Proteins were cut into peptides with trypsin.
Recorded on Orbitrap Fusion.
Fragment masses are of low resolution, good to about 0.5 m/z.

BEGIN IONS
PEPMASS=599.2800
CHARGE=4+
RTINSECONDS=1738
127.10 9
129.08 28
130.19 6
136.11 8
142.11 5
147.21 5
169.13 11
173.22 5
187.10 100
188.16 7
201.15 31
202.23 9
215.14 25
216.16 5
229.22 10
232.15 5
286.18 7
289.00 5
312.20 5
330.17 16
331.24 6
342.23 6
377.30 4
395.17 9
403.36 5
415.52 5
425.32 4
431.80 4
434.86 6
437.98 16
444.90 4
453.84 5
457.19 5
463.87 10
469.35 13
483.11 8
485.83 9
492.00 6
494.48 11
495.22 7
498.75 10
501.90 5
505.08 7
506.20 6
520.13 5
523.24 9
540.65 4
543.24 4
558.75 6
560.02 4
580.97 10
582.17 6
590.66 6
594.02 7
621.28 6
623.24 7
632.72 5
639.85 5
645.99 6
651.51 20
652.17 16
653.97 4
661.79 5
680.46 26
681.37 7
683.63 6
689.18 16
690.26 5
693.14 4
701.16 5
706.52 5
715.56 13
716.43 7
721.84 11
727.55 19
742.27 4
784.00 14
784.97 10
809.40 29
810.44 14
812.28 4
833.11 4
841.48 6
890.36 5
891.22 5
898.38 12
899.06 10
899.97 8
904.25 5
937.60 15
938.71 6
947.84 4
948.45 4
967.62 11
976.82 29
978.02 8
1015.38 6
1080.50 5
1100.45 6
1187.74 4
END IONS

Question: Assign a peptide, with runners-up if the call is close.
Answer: DVDIGVNDHGANSYKEGEVYGR
Confidence: 0.99
Next best: nothing close

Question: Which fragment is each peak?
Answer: 187.10 = a(2), 976.82 = y(18)^2, 809.40 = y(7), 680.46 = y(6), 215.14 = b(2), 651.51 = y(11)^2 or y(18)^3, 727.55 = y(20)^3, 689.18 = y(19)^3, 330.17 = b(3), 937.60 = y(8), 784.00 = y(14)^2, 715.56 = y(13)^2, 469.35 = y(8)^2, 898.38 = y(16)^2, 494.48 = y(4), 967.62 = y(18)-18^2, 395.17 = y(3), 523.24 = y(14)^3, 136.11 = imm(Y), 681.37 = y(6) iso1, 623.24 = y(5), 938.71 = y(8) iso1, 841.48 = y(15)^2, 232.15 = y(2), 425.32 = b(4)-18, 1187.74 = y(10)